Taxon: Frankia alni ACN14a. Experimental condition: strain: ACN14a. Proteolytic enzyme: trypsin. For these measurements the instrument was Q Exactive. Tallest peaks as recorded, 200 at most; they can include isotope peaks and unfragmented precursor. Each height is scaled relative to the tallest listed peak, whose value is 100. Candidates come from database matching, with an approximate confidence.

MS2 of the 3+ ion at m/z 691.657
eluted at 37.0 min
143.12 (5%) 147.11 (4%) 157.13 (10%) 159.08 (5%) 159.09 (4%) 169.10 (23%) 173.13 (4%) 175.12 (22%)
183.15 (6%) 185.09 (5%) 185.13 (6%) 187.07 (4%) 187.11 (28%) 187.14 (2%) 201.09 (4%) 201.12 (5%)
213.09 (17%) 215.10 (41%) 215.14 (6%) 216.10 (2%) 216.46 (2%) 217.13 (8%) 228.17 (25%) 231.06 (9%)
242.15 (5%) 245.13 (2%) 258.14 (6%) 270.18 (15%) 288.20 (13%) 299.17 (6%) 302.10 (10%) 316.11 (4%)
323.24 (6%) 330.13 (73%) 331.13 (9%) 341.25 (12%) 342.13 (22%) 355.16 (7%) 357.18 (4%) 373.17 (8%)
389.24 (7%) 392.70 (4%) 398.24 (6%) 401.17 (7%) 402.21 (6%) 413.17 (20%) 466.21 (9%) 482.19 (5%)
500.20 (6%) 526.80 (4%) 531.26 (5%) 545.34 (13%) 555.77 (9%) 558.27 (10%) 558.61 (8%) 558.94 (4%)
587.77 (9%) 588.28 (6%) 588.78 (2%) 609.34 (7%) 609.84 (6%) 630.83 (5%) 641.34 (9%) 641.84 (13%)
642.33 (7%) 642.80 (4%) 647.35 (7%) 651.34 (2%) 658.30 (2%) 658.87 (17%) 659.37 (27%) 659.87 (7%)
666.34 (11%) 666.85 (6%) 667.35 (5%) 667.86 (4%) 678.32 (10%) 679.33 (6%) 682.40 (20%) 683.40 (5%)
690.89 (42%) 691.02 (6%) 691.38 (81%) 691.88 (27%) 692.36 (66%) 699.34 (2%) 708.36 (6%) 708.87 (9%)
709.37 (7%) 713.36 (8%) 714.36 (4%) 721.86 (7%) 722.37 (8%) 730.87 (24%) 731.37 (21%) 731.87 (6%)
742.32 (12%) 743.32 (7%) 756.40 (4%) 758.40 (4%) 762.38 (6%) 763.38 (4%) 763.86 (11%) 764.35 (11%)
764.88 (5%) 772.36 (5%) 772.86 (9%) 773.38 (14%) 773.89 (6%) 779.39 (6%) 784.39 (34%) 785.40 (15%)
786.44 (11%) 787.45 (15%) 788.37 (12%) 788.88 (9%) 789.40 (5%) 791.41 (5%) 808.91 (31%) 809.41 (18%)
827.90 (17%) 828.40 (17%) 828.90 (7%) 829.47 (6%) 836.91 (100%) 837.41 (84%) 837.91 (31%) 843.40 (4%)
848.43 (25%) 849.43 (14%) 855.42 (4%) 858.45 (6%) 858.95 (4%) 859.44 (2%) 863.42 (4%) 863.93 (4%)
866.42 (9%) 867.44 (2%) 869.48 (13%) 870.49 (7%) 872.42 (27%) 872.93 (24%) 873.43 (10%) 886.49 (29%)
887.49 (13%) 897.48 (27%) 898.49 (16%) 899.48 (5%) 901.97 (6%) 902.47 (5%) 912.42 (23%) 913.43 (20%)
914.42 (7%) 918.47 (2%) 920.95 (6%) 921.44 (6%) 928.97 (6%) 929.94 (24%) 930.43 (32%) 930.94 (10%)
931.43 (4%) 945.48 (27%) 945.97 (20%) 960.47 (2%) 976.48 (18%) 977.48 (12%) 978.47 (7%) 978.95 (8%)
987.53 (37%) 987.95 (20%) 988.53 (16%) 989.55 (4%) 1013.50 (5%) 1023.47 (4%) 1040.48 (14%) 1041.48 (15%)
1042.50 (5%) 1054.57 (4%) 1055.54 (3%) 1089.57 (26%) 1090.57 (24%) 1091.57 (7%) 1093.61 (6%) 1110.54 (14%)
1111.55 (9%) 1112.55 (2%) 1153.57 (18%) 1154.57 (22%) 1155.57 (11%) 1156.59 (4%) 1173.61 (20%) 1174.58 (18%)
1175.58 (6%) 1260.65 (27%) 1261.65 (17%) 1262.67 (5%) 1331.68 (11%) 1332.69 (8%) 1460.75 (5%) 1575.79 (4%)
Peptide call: VDDAPDEASWTGFHRLEK
P(correct): 90%
PTMs: none | Molecular formula: C91H133N25O31 | Monoisotopic mass: 2071.9599 Da | Bonds covered: 14 of 17 | Taxon: Frankia alni | Neutral mass: 2071.949 Da | Residues whose order the peaks leave open: V1-D2, P5-D6, L16-E17
Peak labels:
* 147.11 = y1
* 389.24 = y3
* 545.34 = y4
* 682.40 = y5
* 829.47 = y6
* 886.49 = y7
* 987.53 = y8
* 1173.61 = y9
* 1260.65 = y10
* 630.83 = y10++
* 1331.68 = y11
* 666.34 = y11++
* 1460.75 = y12
* 730.87 = y12++
* 836.91 = y14++
* 872.42 = y15++
* 929.94 = y16++
* 215.10 = b2
* 330.13 = b3
* 401.17 = b4
* 258.14 = y2-H2O
* 1156.59 = y9-NH3
* 721.86 = y12-H2O++
* 827.90 = y14-H2O++
* 863.42 = y15-H2O++
* 920.95 = y16-H2O++
* 978.95 = y17-NH3++
* 187.11 = a2
* 373.17 = a4
* 302.10 = internal DDA
* 316.11 = internal DEA
* 342.13 = internal PDE
* 413.17 = internal APDE
* 500.20 = internal PDEAS
* 159.09 = imm W
* 216.10 = b2 M+1
* 331.13 = b3 M+1
* 666.85 = y11++ M+1
* 667.35 = y11++ M+2
* 683.40 = y5 M+1
* 722.37 = y12-H2O++ M+1
* 731.37 = y12++ M+1
* 731.87 = y12++ M+2
* 828.40 = y14-H2O++ M+1
* 828.90 = y14-H2O++ M+2
* 837.41 = y14++ M+1
* 837.91 = y14++ M+2
* 863.93 = y15-H2O++ M+1
* 872.93 = y15++ M+1
* 873.43 = y15++ M+2
* 887.49 = y7 M+1
* 921.44 = y16-H2O++ M+1
* 988.53 = y8 M+1
* 1261.65 = y10 M+1
* 1332.69 = y11 M+1